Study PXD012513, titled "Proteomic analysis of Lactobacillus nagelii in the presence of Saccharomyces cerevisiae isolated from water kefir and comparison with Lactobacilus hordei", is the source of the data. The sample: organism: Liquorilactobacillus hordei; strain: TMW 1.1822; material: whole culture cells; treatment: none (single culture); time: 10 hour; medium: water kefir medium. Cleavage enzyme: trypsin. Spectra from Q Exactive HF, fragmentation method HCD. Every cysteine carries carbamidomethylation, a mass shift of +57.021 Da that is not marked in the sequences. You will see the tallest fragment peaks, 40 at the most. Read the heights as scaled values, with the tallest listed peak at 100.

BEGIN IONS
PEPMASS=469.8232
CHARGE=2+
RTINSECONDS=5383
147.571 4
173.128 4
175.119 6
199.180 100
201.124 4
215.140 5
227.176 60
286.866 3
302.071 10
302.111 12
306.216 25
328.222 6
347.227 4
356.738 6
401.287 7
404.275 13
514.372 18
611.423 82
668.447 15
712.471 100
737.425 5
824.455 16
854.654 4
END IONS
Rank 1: IITPILLR
Match probability: 0.99
Mods: none; Monoisotopic mass: 937.6324 Da; Backbone bonds with an ion: 5 of 7; Measured neutral mass: 937.632 Da; Order not fixed by the main ion series: none
Marked peaks: 175.119 y_1 | 401.287 y_3 | 514.372 y_4 | 611.423 y_5 | 306.216 y_5 2+ | 712.471 y_6 | 356.738 y_6 2+ | 227.176 b_2 | 328.222 b_3 | 404.275 y_7-H2O 2+ | 199.180 a_2 | 215.140 int IT